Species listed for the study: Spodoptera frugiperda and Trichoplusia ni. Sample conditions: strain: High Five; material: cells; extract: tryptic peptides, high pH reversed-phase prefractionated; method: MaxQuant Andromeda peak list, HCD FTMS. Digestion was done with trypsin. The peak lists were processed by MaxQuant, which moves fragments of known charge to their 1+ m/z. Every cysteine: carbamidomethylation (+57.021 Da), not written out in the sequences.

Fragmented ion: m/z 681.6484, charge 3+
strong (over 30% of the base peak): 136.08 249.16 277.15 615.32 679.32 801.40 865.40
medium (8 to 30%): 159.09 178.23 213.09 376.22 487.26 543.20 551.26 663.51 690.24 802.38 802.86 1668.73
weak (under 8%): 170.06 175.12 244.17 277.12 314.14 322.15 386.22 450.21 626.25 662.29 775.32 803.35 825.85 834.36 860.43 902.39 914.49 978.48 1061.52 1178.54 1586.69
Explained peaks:
y1 175.12
y2 322.15
y3 450.21
y4 551.26
y5 679.32
y6 865.40
y7 978.48
y13²⁺ 834.36
b2 277.15
b3 376.22
b10 1178.54
y3-CH4SO 386.22
y4-CH4SO 487.26
y5-CH4SO 615.32
y5-NH3 662.29
y6-CH4SO 801.40
y7-CH4SO 914.49
y8-CH4SO 1061.52
y13-NH3²⁺ 825.85
a2 249.16
int PD 213.09
int PDT 314.14
int PDTND 543.20
int PDTNDM[Oxidation] 690.24
immonium Y 136.08
immonium W 159.09
Proposed sequence: YLVPDTNDM[Oxidation]IWQTQM[Oxidation]R
ID confidence: 0.99
PTMs: oxidation on M9 and oxidation on M15
Mass error: -0.2 ppm
Cleavages seen: 9 of 15